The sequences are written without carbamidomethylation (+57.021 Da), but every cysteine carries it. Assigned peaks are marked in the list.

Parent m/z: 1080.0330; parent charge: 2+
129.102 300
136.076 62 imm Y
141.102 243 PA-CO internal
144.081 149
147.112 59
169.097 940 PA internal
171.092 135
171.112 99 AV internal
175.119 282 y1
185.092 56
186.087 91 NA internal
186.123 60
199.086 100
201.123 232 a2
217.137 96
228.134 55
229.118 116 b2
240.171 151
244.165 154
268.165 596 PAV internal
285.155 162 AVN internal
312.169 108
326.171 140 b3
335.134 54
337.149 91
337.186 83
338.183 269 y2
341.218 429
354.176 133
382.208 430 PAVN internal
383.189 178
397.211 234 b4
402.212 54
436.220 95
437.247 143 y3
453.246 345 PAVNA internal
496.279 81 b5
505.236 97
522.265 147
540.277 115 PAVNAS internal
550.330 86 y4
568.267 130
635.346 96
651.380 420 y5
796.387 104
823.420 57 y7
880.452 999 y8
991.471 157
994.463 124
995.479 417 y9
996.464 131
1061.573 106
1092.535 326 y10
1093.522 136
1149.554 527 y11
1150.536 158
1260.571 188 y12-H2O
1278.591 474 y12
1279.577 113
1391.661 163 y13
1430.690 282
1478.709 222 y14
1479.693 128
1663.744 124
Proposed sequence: DIPAVNASIEGPN[+0.9840]GGDTIVYR - secure
Elemental formula: C93H147N25O34; Matched intensity: 65%; Cleavages seen: 17 of 20; Organism: Neurospora crassa; Residues whose order the peaks leave open: D1-I2, N6-A7, G15-D16

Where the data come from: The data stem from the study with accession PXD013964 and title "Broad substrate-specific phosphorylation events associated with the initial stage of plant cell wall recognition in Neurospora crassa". Organism of origin: Neurospora crassa. The sample: strain: FGSC 2489; genotype: wild type; medium: Vogel's salts, pre-grown on 2% sucrose; treatment: glucomannodextrins; dose: 2 mM; time: 2 minute. The proteins underwent trypsin digestion. Instrument of acquisition: Q Exactive.